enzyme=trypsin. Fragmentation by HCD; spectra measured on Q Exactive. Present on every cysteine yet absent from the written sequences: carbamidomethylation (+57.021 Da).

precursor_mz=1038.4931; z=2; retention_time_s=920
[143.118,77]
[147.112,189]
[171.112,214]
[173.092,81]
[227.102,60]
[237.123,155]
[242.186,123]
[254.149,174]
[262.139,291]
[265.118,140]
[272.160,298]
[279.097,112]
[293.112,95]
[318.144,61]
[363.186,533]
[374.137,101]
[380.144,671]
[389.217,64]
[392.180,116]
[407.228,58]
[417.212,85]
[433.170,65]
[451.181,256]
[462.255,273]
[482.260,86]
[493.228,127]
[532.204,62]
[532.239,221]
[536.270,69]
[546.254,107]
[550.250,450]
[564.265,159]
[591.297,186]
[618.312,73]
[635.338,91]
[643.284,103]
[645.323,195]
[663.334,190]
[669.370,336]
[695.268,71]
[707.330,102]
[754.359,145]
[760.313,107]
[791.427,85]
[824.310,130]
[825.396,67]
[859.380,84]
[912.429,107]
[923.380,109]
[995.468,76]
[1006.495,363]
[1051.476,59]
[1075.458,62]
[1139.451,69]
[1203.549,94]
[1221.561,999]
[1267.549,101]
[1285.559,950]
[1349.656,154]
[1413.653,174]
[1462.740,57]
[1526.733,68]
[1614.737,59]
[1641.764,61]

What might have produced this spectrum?
VATYDLKPEM(+15.99)SAYEVTDK 0.99

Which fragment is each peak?
147.112 y1
262.139 y2
363.186 y3
462.255 y4
591.297 y5
754.359 y6
825.396 y7
912.429 y8
1285.559 y11
643.284 y11²⁺
1413.653 y12
707.330 y12²⁺
1526.733 y13
1641.764 y14
171.112 b2
272.160 b3
550.250 b5
663.334 b6
791.427 b7
1614.737 b14
995.468 y9-CH4SO
1221.561 y11-CH4SO
1267.549 y11-H2O
1349.656 y12-CH4SO
1462.740 y13-CH4SO
254.149 b3-H2O
417.212 b4-H2O
532.239 b5-H2O
645.323 b6-H2O
143.118 a2
635.338 a6
1006.495 precursor-CH4SO²⁺
173.092 int. AT
227.102 int. PE
237.123 int. TY-CO
242.186 int. LK
265.118 int. TY
279.097 int. YD
293.112 int. YE
374.137 int. PEM(+15.99)
380.144 int. TYD
392.180 int. YDL
451.181 int. ATYD
493.228 int. TYDL
532.204 int. PEM(+15.99)SA
695.268 int. PEM(+15.99)SAY

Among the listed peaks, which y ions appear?
y1, y2, y3, y4, y5, y6, y7, y8, y11, y12, y13 and y14.

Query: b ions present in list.
b2, b3, b5, b6, b7 and b14.